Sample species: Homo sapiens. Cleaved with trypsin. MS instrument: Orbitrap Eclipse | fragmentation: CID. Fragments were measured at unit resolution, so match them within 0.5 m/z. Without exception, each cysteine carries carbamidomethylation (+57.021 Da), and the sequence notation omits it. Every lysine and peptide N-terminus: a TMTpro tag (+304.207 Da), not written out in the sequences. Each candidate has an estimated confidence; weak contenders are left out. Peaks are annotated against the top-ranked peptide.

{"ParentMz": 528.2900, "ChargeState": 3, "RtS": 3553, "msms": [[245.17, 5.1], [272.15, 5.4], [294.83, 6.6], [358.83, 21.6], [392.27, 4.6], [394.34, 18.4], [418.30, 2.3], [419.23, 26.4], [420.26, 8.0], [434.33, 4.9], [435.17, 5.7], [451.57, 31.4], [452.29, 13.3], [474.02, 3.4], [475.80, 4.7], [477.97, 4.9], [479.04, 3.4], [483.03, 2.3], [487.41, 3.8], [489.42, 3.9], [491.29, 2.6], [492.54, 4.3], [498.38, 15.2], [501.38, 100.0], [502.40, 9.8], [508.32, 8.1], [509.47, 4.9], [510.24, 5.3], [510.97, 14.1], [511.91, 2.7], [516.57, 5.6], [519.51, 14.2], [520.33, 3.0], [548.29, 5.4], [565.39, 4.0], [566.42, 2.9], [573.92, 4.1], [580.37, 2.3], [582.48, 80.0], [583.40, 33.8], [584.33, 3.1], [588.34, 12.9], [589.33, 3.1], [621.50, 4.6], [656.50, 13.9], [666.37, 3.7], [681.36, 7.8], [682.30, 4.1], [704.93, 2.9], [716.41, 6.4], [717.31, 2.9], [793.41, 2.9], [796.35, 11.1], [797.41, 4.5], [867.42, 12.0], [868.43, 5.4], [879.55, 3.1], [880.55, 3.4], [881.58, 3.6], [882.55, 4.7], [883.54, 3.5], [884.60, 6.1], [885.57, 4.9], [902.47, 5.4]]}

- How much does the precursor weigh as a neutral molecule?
  Using (m/z − 1.00728) × 3, the mass is 1581.848 Da.

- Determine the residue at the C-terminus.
  Arginine, i.e. R.

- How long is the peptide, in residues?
  11 residues long.

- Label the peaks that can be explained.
  y2 = 272.15, b4^2 = 358.83, b1 = 392.27, b5^2 = 394.34, y3 = 419.23, y3 iso1 = 420.26, y7^2 = 434.33, b6^2 = 451.57, y8^2 = 498.38, b7^2 = 501.38, y4 or b8^2 = 582.48, b3 = 588.34, b3 iso1 = 589.33, b9^2 = 656.50, y5 = 681.36, y5 iso1 = 682.30, b4 = 716.41, b4 iso1 = 717.31, y6 = 796.35, y6 iso1 = 797.41, y7 = 867.42, y7 iso1 = 868.43, b6 = 902.47

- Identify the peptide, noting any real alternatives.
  {"SPVQADVYFPR": "99%"}

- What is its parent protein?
  Galectin-related protein (LGALSL, Q3ZCW2), residues 25 to 35.

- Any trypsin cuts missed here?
  Zero missed sites.

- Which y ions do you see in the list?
  y2, y3, y5, y6, y7 and y8.

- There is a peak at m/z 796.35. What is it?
  mz=796.35; ion=y6; description=the last 6 residues (DVYFPR), charge 1+